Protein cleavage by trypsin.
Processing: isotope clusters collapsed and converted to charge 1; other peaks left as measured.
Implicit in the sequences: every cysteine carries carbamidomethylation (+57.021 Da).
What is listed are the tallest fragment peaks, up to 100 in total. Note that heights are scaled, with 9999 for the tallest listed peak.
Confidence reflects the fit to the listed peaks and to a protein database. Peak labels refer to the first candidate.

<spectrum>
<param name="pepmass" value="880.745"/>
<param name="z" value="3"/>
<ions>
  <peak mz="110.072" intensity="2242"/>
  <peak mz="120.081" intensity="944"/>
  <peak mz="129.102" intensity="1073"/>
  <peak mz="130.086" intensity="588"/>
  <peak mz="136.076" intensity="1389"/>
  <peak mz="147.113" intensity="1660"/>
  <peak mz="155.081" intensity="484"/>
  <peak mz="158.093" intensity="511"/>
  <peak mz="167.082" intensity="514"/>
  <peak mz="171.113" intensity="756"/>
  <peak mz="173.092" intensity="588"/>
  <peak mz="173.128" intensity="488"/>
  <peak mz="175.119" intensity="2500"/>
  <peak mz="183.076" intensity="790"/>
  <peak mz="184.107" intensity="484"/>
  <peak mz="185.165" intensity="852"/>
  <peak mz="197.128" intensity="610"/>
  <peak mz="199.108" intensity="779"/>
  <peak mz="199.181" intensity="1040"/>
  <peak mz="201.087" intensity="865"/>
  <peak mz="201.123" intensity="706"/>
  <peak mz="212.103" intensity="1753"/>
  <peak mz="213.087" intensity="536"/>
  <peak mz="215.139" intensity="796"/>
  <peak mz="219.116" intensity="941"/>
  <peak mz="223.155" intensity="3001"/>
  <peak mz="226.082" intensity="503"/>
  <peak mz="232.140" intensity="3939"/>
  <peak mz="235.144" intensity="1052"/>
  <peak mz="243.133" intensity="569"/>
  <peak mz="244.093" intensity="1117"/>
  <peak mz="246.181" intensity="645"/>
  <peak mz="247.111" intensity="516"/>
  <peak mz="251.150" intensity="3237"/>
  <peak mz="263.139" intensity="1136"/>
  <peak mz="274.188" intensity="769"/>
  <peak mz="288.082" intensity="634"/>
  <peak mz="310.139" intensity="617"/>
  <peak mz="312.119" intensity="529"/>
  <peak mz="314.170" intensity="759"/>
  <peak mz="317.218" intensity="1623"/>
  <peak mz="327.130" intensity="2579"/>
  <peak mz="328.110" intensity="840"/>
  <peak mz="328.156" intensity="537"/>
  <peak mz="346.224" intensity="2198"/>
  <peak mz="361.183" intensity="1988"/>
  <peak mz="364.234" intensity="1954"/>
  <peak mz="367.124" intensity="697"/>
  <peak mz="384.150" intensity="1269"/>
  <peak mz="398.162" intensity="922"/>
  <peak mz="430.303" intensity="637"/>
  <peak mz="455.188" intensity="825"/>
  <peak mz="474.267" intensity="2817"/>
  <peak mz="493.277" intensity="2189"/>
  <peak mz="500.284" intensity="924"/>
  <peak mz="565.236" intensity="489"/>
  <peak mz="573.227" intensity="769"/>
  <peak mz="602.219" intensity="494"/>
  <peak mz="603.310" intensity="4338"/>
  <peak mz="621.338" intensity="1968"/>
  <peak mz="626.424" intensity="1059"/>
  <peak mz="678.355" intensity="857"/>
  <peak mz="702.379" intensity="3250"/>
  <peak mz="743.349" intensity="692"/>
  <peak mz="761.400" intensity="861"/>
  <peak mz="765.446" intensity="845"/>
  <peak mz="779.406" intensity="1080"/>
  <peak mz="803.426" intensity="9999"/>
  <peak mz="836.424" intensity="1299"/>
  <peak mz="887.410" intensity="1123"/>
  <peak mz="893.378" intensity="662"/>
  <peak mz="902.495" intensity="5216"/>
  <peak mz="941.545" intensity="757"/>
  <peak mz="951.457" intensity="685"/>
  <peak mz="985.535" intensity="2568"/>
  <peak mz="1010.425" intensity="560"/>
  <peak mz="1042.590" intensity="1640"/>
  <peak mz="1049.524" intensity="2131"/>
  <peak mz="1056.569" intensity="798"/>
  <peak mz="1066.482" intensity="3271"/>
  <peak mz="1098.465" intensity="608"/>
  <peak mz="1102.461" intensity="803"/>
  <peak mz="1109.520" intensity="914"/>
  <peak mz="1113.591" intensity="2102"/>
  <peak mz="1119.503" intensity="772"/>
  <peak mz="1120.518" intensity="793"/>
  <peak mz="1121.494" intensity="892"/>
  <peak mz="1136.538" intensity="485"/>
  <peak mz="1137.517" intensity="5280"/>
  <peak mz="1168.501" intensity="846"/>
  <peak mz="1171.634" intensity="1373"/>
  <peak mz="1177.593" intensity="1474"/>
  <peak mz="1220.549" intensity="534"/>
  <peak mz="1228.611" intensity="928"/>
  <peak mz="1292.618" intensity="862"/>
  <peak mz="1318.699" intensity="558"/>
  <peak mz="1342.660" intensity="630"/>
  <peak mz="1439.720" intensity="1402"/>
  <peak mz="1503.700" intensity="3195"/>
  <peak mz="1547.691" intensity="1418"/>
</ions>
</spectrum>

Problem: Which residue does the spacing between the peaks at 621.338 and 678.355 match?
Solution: Observed 57.017, residue mass 57.021, matched to glycine (G).

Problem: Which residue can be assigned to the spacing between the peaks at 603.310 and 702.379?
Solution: They sit 99.069 apart, and that matches valine (V) (residue mass 99.068).

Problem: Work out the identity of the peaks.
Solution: 175.119 is y1, 232.140 is y2, 361.183 is y3, 474.267 is y4, 603.310 is y5, 702.379 is y6, 803.426 is y7, 902.495 is y8, 1049.524 is y9, 1177.593 is y11, 1292.618 is y12, 1503.700 is y14, 251.150 is b2, 364.234 is b3, 493.277 is b4, 621.338 is b5, 678.355 is b6, 779.406 is b7, 836.424 is b8, 951.457 is b9, 1066.482 is b10, 1137.517 is b11, 158.093 is y1-17, 985.535 is y9-64, 1056.569 is y10-64, 1113.591 is y11-64, 1228.611 is y12-64, 1342.660 is y13-64, 1439.720 is y14-64, 743.349 is y14-18^2+, 346.224 is b3-18, 761.400 is b7-18, 1119.503 is b11-18, 223.155 is a2, 1109.520 is a11, 173.128 is internal-VT-28, 184.107 is internal-PN-28, 201.123 is internal-VT, 212.103 is internal-PN, 215.139 is internal-IE-28, 219.116 is internal-M[+15.9949]V-28, 243.133 is internal-IE, 244.093 is internal-DGA, 247.111 is internal-M[+15.9949]V, 288.082 is internal-GN[+0.9840]D, 327.130 is internal-PND, 384.150 is internal-PNDG, 455.188 is internal-PNDGA, 110.072 is Imm-H

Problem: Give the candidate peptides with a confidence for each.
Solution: HIIEQGTGN[+0.9840]DAPNDGAM[+15.9949]VTVELEGR, probability 99%

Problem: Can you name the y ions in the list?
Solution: y1, y2, y3, y4, y5, y6, y7, y8, y9, y11, y12 and y14.

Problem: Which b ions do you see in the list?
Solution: b2, b3, b4, b5, b6, b7, b8, b9, b10 and b11.

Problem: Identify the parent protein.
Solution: peptidylprolyl isomerase (LOC118269798, A0A2H1W3B0, Spodoptera frugiperda), residues 137 to 161.